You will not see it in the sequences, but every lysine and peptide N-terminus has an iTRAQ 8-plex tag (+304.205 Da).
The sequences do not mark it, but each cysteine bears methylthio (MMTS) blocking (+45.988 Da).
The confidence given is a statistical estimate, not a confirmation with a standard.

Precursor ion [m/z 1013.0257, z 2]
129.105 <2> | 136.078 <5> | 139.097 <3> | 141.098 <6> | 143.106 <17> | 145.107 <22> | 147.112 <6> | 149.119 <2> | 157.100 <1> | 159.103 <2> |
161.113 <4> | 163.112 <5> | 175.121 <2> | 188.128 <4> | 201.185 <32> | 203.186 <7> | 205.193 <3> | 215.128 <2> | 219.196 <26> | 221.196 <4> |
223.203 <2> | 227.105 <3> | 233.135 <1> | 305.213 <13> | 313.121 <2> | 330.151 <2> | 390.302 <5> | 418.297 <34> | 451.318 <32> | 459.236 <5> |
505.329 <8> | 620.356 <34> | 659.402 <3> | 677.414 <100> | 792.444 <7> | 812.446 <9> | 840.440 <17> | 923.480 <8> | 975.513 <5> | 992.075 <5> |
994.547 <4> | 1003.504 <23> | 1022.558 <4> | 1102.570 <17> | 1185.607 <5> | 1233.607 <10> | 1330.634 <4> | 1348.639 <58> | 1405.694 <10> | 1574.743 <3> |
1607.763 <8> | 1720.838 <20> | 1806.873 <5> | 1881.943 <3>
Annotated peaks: y1 451.318 | y3 677.414 | y4 792.444 | y5 923.480 | y6 1022.558 | y7 1185.607 | y9 1405.694 | y11 1607.763 | b1 418.297 | b2 505.329 | b3 620.356 | b5 840.440 | b6 1003.504 | b7 1102.570 | b8 1233.607 | b9 1348.639 | b11 1574.743 | y3-H2O 659.402 | b9-H2O 1330.634 | a1 390.302 | a5 812.446 | a6 975.513 | int PE 227.105 | immonium Y 136.078 | whole tag 305.213
Sequences that fit:
* LSDGYYVMN[Deamidated]PEK | confident, 99%
Molecular formula: C77[13C]14H141N19[15N]2O28S | Mass error: -0.9 ppm | Order taken from the database: G4-Y5, P10-E11

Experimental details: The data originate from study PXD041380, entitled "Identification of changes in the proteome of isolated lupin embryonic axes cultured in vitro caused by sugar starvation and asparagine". Organisms in this study: Lupinus albus and Lupinus mutabilis. Conditions of this sample: material: embryonic axes; time: 96 h in vitro culture; medium: Heller medium. The enzyme used for digestion was trypsin. Instrument | Q Exactive.